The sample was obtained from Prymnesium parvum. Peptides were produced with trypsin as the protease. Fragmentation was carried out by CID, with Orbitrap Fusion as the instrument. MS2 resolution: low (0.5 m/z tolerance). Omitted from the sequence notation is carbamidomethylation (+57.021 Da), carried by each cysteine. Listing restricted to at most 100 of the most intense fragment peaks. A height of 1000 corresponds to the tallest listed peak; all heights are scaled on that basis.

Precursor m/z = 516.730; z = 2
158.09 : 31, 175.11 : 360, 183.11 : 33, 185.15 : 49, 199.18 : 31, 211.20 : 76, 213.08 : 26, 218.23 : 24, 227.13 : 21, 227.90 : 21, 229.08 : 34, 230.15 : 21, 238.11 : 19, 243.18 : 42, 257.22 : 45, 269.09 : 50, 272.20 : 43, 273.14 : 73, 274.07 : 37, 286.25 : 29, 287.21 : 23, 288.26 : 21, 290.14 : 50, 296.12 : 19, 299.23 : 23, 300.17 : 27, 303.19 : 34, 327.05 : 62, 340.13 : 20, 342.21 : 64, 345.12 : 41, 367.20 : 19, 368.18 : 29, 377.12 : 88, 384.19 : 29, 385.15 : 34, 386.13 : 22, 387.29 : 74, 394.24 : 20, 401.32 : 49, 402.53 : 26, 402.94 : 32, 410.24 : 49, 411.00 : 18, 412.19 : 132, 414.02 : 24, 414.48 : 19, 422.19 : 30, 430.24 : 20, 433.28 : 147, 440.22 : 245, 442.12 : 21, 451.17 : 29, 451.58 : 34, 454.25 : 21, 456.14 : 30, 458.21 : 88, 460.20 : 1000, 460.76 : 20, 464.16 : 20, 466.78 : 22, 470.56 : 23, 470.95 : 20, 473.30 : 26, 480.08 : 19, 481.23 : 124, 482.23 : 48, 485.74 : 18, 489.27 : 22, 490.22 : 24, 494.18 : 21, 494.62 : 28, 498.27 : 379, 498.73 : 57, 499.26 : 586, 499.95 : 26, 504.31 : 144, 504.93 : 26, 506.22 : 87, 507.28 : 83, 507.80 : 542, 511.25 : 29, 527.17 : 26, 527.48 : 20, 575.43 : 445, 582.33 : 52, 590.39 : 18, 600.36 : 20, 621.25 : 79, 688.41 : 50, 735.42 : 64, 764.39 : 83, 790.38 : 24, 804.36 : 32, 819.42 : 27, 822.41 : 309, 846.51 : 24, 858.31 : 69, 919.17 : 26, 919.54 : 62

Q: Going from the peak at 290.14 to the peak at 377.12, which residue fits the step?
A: The gap is 86.98, which matches serine (S), residue mass 87.03.

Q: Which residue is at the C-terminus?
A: Arginine, symbol R.

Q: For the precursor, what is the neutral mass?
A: The calculation (m/z − 1.00728) × 2 returns 1031.445 Da.

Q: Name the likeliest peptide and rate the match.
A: LPSNDESDR (99%)

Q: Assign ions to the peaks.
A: y1-NH3 = 158.09, y1 = 175.11, a2 = 183.11, b2 = 211.20, y2-NH3 = 273.14, y2 = 290.14, y3 = 377.12, b4-H2O = 394.24, b4 = 412.19, y8++ = 460.20, a5 = 499.26, y4 = 506.22, precursor-H2O++ = 507.80, b5 = 527.17, y5 = 621.25, y7-H2O = 804.36, y7 = 822.41, b8 = 858.31

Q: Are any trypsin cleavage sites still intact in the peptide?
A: Missed sites: 0.

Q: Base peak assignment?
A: The ion y8++ gives the peak at m/z 460.20; it corresponds to the last 8 residues (PSNDESDR), charge 2+.

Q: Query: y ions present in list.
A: y1, y2, y3, y4, y5, y7 and y8.